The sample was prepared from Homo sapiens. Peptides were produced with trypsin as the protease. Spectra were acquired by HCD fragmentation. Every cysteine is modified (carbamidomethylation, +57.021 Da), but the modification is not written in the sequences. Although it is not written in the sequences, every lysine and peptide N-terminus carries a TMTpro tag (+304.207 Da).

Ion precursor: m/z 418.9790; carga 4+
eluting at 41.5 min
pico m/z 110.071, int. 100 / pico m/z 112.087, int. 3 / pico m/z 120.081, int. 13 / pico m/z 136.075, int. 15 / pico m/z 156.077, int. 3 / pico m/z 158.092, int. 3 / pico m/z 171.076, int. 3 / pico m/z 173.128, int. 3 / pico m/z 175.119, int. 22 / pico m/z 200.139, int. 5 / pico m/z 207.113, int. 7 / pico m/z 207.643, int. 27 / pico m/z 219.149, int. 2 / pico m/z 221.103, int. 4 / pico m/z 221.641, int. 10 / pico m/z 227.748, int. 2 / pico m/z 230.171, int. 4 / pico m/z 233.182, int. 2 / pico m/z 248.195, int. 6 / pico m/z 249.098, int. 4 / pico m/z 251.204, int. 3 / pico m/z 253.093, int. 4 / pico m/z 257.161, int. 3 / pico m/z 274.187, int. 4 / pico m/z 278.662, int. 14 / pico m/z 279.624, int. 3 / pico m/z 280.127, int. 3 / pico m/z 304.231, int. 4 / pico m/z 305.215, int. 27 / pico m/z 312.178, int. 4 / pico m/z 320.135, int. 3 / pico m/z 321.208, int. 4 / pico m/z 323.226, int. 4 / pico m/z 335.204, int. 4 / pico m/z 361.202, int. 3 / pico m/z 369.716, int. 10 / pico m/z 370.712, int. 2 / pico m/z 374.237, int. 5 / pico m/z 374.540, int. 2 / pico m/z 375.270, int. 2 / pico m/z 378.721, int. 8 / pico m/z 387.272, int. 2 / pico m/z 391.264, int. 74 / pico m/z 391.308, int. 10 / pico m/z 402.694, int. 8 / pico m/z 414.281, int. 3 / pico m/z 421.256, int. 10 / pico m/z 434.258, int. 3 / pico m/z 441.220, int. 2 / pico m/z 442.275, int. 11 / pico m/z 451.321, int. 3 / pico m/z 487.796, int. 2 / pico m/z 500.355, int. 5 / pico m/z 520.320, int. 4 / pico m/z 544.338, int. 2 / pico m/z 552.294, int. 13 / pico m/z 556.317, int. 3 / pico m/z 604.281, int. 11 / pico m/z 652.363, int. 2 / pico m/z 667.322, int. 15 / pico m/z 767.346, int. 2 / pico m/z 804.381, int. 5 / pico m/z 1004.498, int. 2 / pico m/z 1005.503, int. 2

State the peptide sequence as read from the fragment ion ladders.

Precursor m/z = 418.9790, charge = 4+, neutral mass = 1671.887 Da.

y series, read from the C-terminus, starting from water plus a proton (19.018):
y1 175.119: +156.101 = R
y2 274.187: +99.068 = V
y3 421.256: +147.069 = F
y4 552.294: +131.038 = M
y5 667.322: +115.028 = D
y6 804.381: +137.059 = H
y8 1004.498: +200.117 = a gap, perhaps L/I + S, or T + V
Step from the final y ion to the whole peptide (MH+): 668.40 = unidentified residues

b ladder, starting at 1.007 for a proton, read from the N-terminus:
b1 442.275: +441.268 = H with the terminal +304.21
b2 556.317: +114.042 = N

b 556.317 plus y 1004.498 differs from the neutral mass plus two protons by 113.09 = L/I

Partial sequence: HNL<200.117>HDMFVR. I and L are not distinguished.

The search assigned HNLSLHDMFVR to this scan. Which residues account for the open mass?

SL accounts for the 200.117 gap (calc. 200.116).
Whole peptide: calculated 1671.884 Da, measured 1671.887.

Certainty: firm, 99%
Peak labels:
ion	m/z
immonium H	110.07
immonium R-NH3	112.09
immonium F	120.08
y1-NH3	158.09
y1	175.12
b1(2+)	221.64
int(HD)	253.09
y2-NH3	257.16
y2	274.19
b2(2+)	278.66
tag ion	305.22
b3(2+)	335.20
b4-H2O(2+)	369.72
b7(3+)	374.54
b4(2+)	378.72
y6(2+)	402.69
a1	414.28
y3	421.26
b1	442.28
y4	552.29
b2	556.32
y5	667.32
y6	804.38
y8	1004.50
y8 iso1	1005.50